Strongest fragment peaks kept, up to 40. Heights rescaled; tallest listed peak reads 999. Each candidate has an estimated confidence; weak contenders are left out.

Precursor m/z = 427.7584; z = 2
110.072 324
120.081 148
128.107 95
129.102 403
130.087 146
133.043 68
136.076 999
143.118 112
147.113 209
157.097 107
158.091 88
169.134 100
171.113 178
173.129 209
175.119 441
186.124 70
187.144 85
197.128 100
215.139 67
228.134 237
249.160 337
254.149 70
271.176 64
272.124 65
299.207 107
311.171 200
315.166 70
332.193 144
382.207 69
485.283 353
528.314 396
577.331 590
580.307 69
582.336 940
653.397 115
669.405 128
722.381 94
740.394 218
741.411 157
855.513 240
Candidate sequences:
#1 LGGVPVNAK (prob. 99%)
Formula: C38H67N11O11
Theoretical neutral mass: 853.5022 Da
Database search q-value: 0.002
Order not shown by the fragments: L1-G2, P5-V6, N7-A8
Peaks accounted for: y1 147.113 | y3 332.193 | y5 528.314 | b2 171.113 | b3 228.134 | y1-H2O 129.102 | y1-NH3 130.087 | y3-NH3 315.166 | a2 143.118

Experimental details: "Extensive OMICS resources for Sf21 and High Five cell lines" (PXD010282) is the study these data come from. The study's record names Spodoptera frugiperda and Trichoplusia ni. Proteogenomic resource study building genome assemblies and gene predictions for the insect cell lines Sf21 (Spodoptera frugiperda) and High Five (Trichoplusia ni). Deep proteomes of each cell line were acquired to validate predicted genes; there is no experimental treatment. Conditions of this sample: strain: Sf21; material: cells; extract: tryptic peptides, high pH reversed-phase prefractionated; method: MaxQuant Andromeda peak list, HCD FTMS. Protein digestion was performed with trypsin. Peaks come from MaxQuant's processed lists, in which most multiply charged fragments are given as 1+.